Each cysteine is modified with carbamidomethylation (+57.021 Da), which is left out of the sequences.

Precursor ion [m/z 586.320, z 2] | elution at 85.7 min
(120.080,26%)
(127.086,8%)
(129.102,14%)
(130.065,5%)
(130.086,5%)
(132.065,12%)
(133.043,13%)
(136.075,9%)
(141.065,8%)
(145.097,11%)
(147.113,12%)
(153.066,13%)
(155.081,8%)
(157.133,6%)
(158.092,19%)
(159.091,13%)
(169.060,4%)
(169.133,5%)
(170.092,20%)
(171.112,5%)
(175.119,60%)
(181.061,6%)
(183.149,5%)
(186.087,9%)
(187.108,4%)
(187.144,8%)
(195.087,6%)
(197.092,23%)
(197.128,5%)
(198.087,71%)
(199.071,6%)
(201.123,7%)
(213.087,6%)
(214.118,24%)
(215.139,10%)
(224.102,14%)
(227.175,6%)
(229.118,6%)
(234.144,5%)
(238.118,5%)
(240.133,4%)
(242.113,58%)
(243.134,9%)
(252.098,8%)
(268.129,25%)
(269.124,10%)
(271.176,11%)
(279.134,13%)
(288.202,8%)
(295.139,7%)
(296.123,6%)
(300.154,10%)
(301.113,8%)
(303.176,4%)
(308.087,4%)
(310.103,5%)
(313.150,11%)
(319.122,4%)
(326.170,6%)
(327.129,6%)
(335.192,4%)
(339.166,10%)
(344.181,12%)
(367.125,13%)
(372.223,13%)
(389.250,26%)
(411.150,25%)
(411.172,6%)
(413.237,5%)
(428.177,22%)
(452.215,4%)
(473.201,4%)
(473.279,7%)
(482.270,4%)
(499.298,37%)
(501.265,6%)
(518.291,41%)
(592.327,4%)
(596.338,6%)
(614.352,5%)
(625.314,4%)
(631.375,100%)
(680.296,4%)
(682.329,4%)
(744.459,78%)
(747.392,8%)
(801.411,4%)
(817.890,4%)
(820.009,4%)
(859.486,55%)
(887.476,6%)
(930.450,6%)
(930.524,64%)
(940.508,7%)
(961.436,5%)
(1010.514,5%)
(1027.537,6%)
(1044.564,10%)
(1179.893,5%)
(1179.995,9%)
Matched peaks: {"175.119": "y1", "288.202": "y2", "389.250": "y3", "518.291": "y4", "631.375": "y5", "744.459": "y6", "859.486": "y7", "930.524": "y8", "1044.564": "y9", "242.113": "b2", "313.150": "b3", "428.177": "b4", "158.092": "y1-17", "271.176": "y2-17", "372.223": "y3-17", "501.265": "y4-17", "614.352": "y5-17", "1027.537": "y9-17", "224.102": "b2-18", "295.139": "b3-18", "296.123": "b3-17", "411.150": "b4-17", "214.118": "a2", "186.087": "internal-NA", "187.144": "internal-TL-28", "197.128": "internal-TL-18", "201.123": "internal-DI-28", "215.139": "internal-TL", "227.175": "internal-II", "229.118": "internal-DI", "243.134": "internal-IE", "300.154": "internal-ADI", "301.113": "internal-NAD", "326.170": "internal-IET-18", "344.181": "internal-IET", "413.237": "internal-ADII"}
ID: [Delta:H(2)C(2)]-TNADIIETLR
Assignment confidence: highly likely, 85%
Calculated monoisotopic mass: 1170.6245 Da | Explained intensity: 57% | Cleavages seen: 9 of 9 | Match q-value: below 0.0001 | Taxon: Homo sapiens | Observed mass: 1170.625 Da | Order not shown by the fragments: none

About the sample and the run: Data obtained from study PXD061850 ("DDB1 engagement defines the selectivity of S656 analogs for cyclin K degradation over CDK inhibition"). The sample derives from Homo sapiens. Sample conditions: strain: OCI-AML5; material: cells. Protein digestion was performed with trypsin. MS/MS on Q Exactive HF, fragmentation by HCD.